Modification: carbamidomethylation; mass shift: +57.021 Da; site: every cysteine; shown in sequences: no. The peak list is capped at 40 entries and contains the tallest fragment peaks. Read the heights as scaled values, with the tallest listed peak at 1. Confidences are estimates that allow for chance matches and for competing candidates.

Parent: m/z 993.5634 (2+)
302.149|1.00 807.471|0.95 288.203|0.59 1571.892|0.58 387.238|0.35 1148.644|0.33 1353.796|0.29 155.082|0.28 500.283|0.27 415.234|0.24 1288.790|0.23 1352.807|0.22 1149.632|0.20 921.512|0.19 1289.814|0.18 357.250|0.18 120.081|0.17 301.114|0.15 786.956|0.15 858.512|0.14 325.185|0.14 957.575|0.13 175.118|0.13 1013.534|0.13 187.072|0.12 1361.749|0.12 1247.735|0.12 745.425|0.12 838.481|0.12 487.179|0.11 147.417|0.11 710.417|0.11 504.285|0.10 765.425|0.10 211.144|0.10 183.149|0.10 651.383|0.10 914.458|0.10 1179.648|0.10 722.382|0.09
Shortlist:
1. GFLPPLNVNLNPPIPDIR, probability 80%
2. GFPLPLNVNLNPPIPDIR, probability 20%
Ions assigned (best match): 120.081 imm. F | 175.118 y1+ | 183.149 internal LP-CO | 211.144 internal LP | 288.203 y2+ | 325.185 internal PLN | 387.238 a4+ | 415.234 b4+ | 500.283 y4+ | 651.383 internal PLNVNL | 710.417 y6+ | 722.382 b7-NH3+ | 807.471 y7+ | 838.481 b8+ | 921.512 y8+ | 1148.644 y10+ | 1149.632 y10+ isotope | 1179.648 b11+ | 1361.749 y12+ | 1571.892 y14+

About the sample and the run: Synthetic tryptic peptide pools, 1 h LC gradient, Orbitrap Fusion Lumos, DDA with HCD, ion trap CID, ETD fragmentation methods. The sample: run type: standard; material: synthetic tryptic peptide pool. Fragmentation by HCD. The sample consists of synthetic peptides.